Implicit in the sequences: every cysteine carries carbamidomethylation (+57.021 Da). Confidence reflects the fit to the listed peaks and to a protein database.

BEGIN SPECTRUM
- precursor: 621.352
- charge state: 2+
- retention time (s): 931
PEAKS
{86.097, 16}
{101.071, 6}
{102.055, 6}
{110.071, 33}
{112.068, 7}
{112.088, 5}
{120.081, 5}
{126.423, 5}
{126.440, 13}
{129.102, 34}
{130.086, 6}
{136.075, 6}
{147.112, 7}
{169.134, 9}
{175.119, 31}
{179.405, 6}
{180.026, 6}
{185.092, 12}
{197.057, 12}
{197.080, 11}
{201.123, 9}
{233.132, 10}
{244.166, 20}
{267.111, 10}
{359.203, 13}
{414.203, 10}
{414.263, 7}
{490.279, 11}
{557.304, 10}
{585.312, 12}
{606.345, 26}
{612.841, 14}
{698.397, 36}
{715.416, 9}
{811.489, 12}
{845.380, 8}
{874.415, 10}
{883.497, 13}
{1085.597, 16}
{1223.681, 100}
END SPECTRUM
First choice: SPTQILSRPSR
Conf.: 98%
Calculated monoisotopic mass: 1240.6888 Da
Explained intensity: 30%
Bonds covered: 5 of 10
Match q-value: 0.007
Organism: Sordaria macrospora
Neutral mass: 1240.689 Da
Explained peaks: 86.097 -> imm. L/I, 101.071 -> imm. Q, 112.088 -> imm. R-NH3, 175.119 -> y1+, 185.092 -> b2+, 359.203 -> y3+, 414.203 -> b4+, 585.312 -> y5-NH3+, 612.841 -> prec-NH3++, 698.397 -> y6-NH3+, 715.416 -> y6+, 883.497 -> b8+

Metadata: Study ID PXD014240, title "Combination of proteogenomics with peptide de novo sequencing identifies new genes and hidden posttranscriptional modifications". The sample was prepared from Sordaria macrospora. Recorded for this sample: strain: R19027 (wild type); genotype: wild type; genome: PRJNA391581; material: mycelium; time: 7 days; medium: BMM liquid medium; method: trypsin digestion, pH 8. Protein cleavage by trypsin.